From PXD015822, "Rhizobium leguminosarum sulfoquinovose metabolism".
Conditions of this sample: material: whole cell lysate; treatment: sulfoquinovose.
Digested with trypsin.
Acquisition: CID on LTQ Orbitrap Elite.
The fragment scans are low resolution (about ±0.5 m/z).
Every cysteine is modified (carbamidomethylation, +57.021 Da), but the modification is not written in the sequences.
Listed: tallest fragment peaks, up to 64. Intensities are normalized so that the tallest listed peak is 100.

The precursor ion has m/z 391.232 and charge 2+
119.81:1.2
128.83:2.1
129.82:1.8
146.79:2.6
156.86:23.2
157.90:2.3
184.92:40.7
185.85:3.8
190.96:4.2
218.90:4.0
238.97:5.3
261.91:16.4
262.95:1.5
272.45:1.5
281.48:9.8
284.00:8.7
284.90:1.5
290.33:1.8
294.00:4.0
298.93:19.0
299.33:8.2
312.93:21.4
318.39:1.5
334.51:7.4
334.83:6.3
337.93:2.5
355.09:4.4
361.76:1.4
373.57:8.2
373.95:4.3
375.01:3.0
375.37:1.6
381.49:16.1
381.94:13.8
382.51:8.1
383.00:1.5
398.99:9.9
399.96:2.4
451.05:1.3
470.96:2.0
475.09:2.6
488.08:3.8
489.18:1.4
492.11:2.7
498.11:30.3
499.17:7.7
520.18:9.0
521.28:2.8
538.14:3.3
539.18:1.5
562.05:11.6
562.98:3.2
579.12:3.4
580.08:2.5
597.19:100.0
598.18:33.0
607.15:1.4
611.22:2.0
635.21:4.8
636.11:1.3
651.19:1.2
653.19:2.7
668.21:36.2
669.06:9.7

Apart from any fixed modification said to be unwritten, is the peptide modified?
No.

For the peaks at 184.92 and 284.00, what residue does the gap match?
For a gap of 99.08, the match is valine (V), with residue mass 99.07.

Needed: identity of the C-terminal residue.
Lysine, i.e. K.

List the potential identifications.
- IAVVHDK (near certain, 99%)

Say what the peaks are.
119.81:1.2 [n/a]
128.83:2.1 [n/a]
129.82:1.8 [n/a]
146.79:2.6 [n/a]
156.86:23.2 [a2]
157.90:2.3 [n/a]
184.92:40.7 [b2]
185.85:3.8 [n/a]
190.96:4.2 [n/a]
218.90:4.0 [n/a]
238.97:5.3 [n/a]
261.91:16.4 [y2]
262.95:1.5 [n/a]
272.45:1.5 [n/a]
281.48:9.8 [n/a]
284.00:8.7 [b3]
284.90:1.5 [n/a]
290.33:1.8 [n/a]
294.00:4.0 [n/a]
298.93:19.0 [y5++]
299.33:8.2 [n/a]
312.93:21.4 [n/a]
318.39:1.5 [n/a]
334.51:7.4 [y6++]
334.83:6.3 [n/a]
337.93:2.5 [n/a]
355.09:4.4 [a4]
361.76:1.4 [n/a]
373.57:8.2 [n/a]
373.95:4.3 [n/a]
375.01:3.0 [n/a]
375.37:1.6 [n/a]
381.49:16.1 [n/a]
381.94:13.8 [n/a]
382.51:8.1 [n/a]
383.00:1.5 [n/a]
398.99:9.9 [y3]
399.96:2.4 [y3 isotope]
451.05:1.3 [n/a]
470.96:2.0 [n/a]
475.09:2.6 [n/a]
488.08:3.8 [n/a]
489.18:1.4 [n/a]
492.11:2.7 [n/a]
498.11:30.3 [y4]
499.17:7.7 [y4 isotope]
520.18:9.0 [b5]
521.28:2.8 [b5 isotope]
538.14:3.3 [n/a]
539.18:1.5 [n/a]
562.05:11.6 [n/a]
562.98:3.2 [n/a]
579.12:3.4 [y5-H2O]
580.08:2.5 [n/a]
597.19:100.0 [y5]
598.18:33.0 [y5 isotope]
607.15:1.4 [n/a]
611.22:2.0 [n/a]
635.21:4.8 [b6]
636.11:1.3 [b6 isotope]
651.19:1.2 [n/a]
653.19:2.7 [n/a]
668.21:36.2 [y6]
669.06:9.7 [y6 isotope]

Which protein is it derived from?
Branched-chain amino acid transport system substrate-binding protein (GGE66_005705, A0A7W9ZXQ4, Rhizobium leguminosarum), residues 163 to 169; number of other genes with the same peptide: 12.

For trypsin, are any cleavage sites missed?
Missed sites: 0.

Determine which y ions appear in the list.
y2, y3, y4, y5 and y6.